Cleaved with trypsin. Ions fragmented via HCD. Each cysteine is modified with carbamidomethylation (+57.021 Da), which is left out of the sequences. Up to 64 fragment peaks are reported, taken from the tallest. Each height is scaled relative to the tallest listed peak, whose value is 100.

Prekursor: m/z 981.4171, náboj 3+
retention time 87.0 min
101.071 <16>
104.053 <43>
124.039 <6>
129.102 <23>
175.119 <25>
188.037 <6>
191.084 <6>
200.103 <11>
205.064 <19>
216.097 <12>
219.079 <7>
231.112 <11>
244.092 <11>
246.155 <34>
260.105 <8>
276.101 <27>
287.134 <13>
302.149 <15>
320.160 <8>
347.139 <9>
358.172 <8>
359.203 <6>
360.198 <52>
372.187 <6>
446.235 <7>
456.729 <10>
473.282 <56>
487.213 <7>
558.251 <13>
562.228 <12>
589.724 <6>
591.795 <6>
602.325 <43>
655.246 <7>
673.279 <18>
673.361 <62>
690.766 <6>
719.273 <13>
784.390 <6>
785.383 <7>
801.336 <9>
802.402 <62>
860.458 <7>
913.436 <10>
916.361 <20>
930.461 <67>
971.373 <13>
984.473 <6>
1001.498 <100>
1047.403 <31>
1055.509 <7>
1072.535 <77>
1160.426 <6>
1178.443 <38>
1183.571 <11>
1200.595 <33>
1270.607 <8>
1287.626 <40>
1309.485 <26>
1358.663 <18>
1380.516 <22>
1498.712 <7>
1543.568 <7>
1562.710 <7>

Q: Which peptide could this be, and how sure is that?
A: KQDDADQDMMMAGM(ox)ASQAAQEAEINAR
Confidence: secure, 99%
Next best: none close

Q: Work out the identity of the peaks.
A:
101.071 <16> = Q immonium
104.053 <43> = M immonium
124.039 <6> = ?
129.102 <23> = ?
175.119 <25> = y(1)
188.037 <6> = ?
191.084 <6> = int M(ox)A-CO
200.103 <11> = int QA
205.064 <19> = int GM(ox)
216.097 <12> = int SQ
219.079 <7> = int M(ox)A
231.112 <11> = ?
244.092 <11> = int QD
246.155 <34> = y(2)
260.105 <8> = int MAG
276.101 <27> = int AGM(ox)
287.134 <13> = int ASQ
302.149 <15> = ?
320.160 <8> = ?
347.139 <9> = int AGM(ox)A
358.172 <8> = int ASQA
359.203 <6> = ?
360.198 <52> = y(3)
372.187 <6> = b(3)
446.235 <7> = ?
456.729 <10> = y(8)-H2O^2
473.282 <56> = y(4)
487.213 <7> = b(4)
558.251 <13> = b(5)
562.228 <12> = ?
589.724 <6> = b(10)^2
591.795 <6> = y(11)-H2O^2
602.325 <43> = y(5)
655.246 <7> = b(11)^2
673.279 <18> = b(6)
673.361 <62> = y(6)
690.766 <6> = b(12)^2
719.273 <13> = b(13)^2
784.390 <6> = y(7)-H2O
785.383 <7> = y(7)-NH3
801.336 <9> = b(7)
802.402 <62> = y(7)
860.458 <7> = ?
913.436 <10> = y(8)-NH3
916.361 <20> = b(8)
930.461 <67> = y(8)
971.373 <13> = b(18)^2
984.473 <6> = y(9)-NH3
1001.498 <100> = y(9)
1047.403 <31> = b(9)
1055.509 <7> = y(10)-NH3
1072.535 <77> = y(10)
1160.426 <6> = b(10)-H2O
1178.443 <38> = b(10)
1183.571 <11> = y(11)-NH3
1200.595 <33> = y(11)
1270.607 <8> = y(12)-NH3
1287.626 <40> = y(12)
1309.485 <26> = b(11)
1358.663 <18> = y(13)
1380.516 <22> = b(12)
1498.712 <7> = y(15)-CH4SO
1543.568 <7> = ?
1562.710 <7> = y(15)